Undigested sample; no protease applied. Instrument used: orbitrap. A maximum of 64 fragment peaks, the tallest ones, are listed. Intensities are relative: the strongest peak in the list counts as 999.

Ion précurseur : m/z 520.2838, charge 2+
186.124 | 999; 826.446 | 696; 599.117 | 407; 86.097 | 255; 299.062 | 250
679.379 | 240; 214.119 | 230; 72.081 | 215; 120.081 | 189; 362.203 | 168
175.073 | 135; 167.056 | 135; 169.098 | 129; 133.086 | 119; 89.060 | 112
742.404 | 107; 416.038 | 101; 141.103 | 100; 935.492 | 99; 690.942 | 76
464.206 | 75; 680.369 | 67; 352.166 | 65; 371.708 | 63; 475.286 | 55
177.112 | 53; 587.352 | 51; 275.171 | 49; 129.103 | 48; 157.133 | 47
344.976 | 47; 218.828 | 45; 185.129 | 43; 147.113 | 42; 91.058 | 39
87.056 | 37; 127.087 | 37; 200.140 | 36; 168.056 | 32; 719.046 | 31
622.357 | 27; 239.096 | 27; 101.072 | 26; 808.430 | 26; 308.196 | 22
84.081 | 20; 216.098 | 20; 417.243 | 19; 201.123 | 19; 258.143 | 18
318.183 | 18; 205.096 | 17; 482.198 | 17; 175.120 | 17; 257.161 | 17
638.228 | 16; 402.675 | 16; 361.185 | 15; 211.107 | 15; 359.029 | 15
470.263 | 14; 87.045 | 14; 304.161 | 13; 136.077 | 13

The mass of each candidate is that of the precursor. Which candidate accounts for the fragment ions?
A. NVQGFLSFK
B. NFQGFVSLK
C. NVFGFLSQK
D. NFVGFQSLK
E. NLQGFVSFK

Best fit: C

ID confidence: firm, 99%
Peak annotations: 186.124 a2; 826.446 y7; 86.097 immonium L/I; 679.379 y6; 214.119 b2; 72.081 immonium V; 120.081 immonium F; 362.203 y3; 352.166 internal FGF; 475.286 y4; 275.171 y2; 129.103 y1-H2O; 147.113 y1; 87.056 a1; 622.357 y5; 101.072 immonium Q; 808.430 y7-H2O; 84.081 immonium K-NH3; 216.098 internal SQ; 201.123 internal LS; 258.143 y2-NH3; 318.183 internal GFL; 205.096 internal FG; 257.161 y2-H2O; 361.185 b3